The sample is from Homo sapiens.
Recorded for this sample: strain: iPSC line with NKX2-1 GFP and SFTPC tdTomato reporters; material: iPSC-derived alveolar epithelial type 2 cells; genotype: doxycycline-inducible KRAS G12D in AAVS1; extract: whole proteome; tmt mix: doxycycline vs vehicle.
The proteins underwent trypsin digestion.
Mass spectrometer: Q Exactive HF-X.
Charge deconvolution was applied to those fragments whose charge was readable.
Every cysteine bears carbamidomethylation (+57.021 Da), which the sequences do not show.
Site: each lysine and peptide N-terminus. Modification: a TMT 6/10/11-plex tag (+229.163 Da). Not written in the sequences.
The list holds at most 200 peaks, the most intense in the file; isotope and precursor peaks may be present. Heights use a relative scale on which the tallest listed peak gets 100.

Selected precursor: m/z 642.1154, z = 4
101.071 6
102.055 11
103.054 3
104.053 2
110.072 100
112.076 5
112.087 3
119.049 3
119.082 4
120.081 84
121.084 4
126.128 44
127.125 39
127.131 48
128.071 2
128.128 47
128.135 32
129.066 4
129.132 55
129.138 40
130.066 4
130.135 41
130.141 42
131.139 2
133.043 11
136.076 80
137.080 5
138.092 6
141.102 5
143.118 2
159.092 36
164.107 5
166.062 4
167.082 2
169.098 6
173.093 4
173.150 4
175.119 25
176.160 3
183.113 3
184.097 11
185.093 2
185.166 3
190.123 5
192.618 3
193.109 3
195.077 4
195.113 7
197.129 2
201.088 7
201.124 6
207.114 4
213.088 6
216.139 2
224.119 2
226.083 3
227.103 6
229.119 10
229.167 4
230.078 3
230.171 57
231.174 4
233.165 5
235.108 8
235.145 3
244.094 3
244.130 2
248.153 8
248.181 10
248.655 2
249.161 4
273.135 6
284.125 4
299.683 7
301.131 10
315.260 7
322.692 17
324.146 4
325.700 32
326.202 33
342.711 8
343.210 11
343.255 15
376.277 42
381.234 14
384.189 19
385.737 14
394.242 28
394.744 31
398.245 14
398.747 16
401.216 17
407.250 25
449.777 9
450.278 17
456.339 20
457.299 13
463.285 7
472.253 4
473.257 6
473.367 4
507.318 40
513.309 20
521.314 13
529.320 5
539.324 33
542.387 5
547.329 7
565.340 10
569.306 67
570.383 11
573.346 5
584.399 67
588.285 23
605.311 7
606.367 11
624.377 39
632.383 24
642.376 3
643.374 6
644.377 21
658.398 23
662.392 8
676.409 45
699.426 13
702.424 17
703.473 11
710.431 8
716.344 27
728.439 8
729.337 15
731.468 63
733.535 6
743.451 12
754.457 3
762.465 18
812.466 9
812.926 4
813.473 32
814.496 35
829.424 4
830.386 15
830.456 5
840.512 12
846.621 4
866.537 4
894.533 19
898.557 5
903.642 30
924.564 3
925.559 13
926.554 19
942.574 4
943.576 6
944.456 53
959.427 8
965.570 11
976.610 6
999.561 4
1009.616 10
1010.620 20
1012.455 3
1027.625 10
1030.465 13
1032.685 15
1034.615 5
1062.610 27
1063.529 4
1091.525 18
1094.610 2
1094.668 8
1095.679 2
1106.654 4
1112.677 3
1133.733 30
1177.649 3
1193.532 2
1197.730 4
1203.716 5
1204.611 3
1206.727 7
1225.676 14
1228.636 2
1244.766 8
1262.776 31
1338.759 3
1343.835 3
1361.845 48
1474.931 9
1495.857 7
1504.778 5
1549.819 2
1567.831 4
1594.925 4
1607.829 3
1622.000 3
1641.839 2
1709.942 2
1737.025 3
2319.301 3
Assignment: ENDQLDFIVETEGLKK
Confidence in the match: secure
Modified residues: only the fixed ones
Elemental formula: C106[13C]12H192N23[15N]3O36
Precursor mass error: +0.7 ppm
Bond coverage: 14 of 15
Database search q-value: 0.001
Species: Homo sapiens
Stretches of unproven order: E1-N2
Peak identities: 101.071 Q immonium | 102.055 E immonium | 120.081 F immonium | 121.084 F immonium iso1 | 126.128 tag reporter | 127.125 tag reporter | 127.131 tag reporter | 128.128 tag reporter | 128.135 tag reporter | 129.132 tag reporter | 129.138 tag reporter | 130.135 tag reporter | 130.141 tag reporter | 131.139 tag reporter | 230.171 cleaved tag | 231.174 cleaved tag iso1 | 376.277 y1 | 473.257 b2 | 588.285 b3 | 716.344 b4 | 733.535 y2 | 829.424 b5 | 846.621 y3 | 903.642 y4 | 925.559 y12++ | 944.456 b6 | 1032.685 y5 | 1063.529 a7 | 1091.525 b7 | 1133.733 y6 | 1204.611 b8 | 1244.766 y7-H2O | 1262.776 y7 | 1343.835 y8-H2O | 1361.845 y8 | 1474.931 y9 | 1622.000 y10 | 1737.025 y11